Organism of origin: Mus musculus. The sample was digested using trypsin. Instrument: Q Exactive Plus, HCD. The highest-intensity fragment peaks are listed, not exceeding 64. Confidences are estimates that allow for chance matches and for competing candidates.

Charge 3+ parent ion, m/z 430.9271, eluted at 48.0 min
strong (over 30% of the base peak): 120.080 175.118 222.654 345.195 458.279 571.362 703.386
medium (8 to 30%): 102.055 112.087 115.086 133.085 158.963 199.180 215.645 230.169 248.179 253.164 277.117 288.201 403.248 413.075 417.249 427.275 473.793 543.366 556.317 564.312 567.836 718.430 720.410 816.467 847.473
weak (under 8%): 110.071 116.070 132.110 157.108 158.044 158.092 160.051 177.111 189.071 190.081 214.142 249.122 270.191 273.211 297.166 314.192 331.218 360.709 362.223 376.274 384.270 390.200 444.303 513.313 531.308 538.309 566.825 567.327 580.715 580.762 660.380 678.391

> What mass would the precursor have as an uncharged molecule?
A neutral mass of 1289.759 Da follows from (m/z − 1.00728) × 3.

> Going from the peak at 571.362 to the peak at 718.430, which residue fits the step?
For a gap of 147.068, the match is phenylalanine (F), with residue mass 147.068.

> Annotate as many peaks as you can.
b1 345.195; b2 458.279; y1 175.118; y3(2+) 222.654; immonium F 120.080; b3 571.362; y5-NH3 703.386; y7(2+) 473.793; y4-NH3 556.317; y3-NH3 427.275; immonium R-NH3 112.087; tag ion 230.169; int(FE) 277.117; b4 718.430; b5 847.473; immonium E 102.055; y6(2+) 417.249; y5 720.410; a3 543.366; y6-NH3 816.467; y3-NH3(2+) 214.142; y1-NH3 158.092; y2-NH3 314.192; y3 444.303; int(FE-CO) 249.122; int(LR) 270.191; y1-H2O 157.108; y5(2+) 360.709; y2 331.218; int(IFE) 390.200

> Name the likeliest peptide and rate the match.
{"(+229.16)-DIIFELRR": "99%"}

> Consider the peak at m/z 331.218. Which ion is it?
Ion y2 is the peak at m/z 331.218: the last 2 residues (RR), charge 1+.

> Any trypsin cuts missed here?
Yes, 1: after R7.